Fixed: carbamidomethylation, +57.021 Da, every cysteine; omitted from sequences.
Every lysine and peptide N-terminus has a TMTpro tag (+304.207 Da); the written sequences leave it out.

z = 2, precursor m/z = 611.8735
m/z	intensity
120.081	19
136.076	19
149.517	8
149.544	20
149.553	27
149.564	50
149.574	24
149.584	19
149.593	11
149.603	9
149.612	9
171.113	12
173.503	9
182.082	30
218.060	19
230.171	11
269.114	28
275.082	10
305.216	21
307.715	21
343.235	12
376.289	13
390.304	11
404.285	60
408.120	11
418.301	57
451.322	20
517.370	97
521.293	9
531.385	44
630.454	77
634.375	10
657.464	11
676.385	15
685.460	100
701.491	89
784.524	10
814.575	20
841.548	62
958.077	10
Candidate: VLPAVGISY (almost certain)
Calculated mass: 1221.7294 Da | Intensity explained: 41% | Bonds covered: 7 of 8 | From protein: Mitochondrial adenyl nucleotide antiporter SLC25A24 (Slc25a24, Q8BMD8) | Protein's organism: Mus musculus | Cleavage: one end was not made by the enzyme
Ions assigned:
y1+	182.082
y2+	269.114
b1+	404.285
b2+	517.370
b4+	685.460
b5+	784.524
b6+	841.548
a1+	376.289
a4+	657.464
Imm-Y	136.076
intact tag	305.216

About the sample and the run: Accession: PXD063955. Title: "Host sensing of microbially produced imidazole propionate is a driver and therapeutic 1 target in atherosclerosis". The sample was taken from Mus musculus. Proteins were cut into peptides with trypsin. The instrument in this experiment was Orbitrap Fusion; ions were fragmented by HCD.